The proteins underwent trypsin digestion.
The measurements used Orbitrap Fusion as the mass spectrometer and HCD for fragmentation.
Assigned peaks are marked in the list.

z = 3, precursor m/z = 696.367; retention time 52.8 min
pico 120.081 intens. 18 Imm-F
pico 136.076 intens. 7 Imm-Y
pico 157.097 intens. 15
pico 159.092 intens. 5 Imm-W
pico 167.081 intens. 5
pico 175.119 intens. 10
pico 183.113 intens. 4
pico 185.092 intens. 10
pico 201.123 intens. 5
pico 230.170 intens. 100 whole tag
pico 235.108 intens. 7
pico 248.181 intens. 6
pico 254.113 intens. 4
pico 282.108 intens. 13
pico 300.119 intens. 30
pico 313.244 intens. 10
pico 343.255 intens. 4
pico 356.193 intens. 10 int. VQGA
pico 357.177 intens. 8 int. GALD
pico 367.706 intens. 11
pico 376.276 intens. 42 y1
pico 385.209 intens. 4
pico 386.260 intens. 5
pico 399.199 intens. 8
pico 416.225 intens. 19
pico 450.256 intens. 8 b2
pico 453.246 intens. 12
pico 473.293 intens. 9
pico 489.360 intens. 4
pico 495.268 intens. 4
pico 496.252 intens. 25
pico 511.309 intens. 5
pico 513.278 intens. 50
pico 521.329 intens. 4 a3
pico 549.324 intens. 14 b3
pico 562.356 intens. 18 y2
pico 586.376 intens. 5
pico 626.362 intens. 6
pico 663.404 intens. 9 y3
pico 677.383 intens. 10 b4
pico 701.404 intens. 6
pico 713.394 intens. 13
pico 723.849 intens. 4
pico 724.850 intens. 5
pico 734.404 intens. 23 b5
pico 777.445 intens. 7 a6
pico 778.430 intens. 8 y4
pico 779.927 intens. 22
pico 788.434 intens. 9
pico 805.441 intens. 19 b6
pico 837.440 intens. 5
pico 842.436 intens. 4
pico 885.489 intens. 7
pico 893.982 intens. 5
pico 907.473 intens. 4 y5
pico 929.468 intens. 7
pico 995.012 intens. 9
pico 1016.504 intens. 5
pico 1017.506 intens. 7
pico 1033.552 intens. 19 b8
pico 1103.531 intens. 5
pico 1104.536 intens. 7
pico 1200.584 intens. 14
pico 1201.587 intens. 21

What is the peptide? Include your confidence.
[+229.1629]-YGVQGALDFEDTWK[+229.1629] (confidence 99%)

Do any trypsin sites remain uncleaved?
None.

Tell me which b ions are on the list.
b2, b3, b4, b5, b6 and b8.